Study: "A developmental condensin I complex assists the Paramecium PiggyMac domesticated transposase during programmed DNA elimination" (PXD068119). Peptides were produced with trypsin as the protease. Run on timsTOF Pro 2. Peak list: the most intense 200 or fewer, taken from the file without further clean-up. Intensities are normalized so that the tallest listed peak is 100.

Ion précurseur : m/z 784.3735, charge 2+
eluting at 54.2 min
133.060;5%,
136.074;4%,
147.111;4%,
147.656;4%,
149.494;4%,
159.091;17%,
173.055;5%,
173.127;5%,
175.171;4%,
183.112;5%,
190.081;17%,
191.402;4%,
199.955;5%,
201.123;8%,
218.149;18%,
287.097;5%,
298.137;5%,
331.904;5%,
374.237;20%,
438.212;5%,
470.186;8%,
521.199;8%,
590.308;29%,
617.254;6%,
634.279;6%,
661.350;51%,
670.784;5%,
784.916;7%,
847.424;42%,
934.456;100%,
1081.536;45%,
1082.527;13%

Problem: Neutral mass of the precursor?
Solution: Multiplying (m/z − 1.00728) by 2 gives a neutral mass of 1566.732 Da.

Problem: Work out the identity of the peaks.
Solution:
  147.111 y1
  159.091 immonium W
  173.055 int DG
  173.127 a2
  183.112 b2-18
  201.123 b2
  218.149 y2
  287.097 int DGN
  298.137 b3-18
  374.237 y4
  470.186 b5-17
  590.308 y6
  617.254 b6-17
  634.279 b6
  661.350 y7
  847.424 y8
  934.456 y9
  1081.536 y10

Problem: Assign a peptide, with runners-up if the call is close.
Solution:
1) LSDGNFSWASEGVAK: 0.99

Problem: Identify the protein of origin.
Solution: 40S ribosomal protein S8 (GSPATT00001490001, A0CWX0), residues 62 to 76.